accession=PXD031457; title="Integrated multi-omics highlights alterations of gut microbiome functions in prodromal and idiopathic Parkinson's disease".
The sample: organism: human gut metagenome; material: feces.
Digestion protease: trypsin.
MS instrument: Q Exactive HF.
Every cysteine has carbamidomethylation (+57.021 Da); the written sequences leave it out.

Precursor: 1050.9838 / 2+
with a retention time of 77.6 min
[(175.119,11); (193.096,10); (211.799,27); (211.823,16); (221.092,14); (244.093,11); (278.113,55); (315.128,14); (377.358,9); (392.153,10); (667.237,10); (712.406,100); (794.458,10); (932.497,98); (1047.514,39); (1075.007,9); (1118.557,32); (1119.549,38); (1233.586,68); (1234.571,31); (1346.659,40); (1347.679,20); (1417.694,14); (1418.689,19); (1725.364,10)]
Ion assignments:
mz,ion
175.12,y1
193.10,a2
221.09,b2
244.09,int NE
278.11,b3
315.13,int NEA
392.15,int GGYN
667.24,b6-NH3
712.41,y7
932.50,y9
1047.51,y10
1118.56,y11
1119.55,y11 iso1
1233.59,y12
1234.57,y12 iso1
1346.66,y13
1347.68,y13 iso1
1417.69,y14
1418.69,y14 iso1
Best hit: YGGYNEALDADGYPVNAGVR
Est. probability: 99%
Alternatives: none
Formula: C92H133N25O32; Calculated mass: 2099.9548 Da; Precursor mass error: -0.9 ppm; Matched intensity: 89%; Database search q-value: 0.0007; Precursor neutral mass: 2099.953 Da; Residues the ladder does not order: Y1-G2, Y4-E6, G12-Y13, P14-V19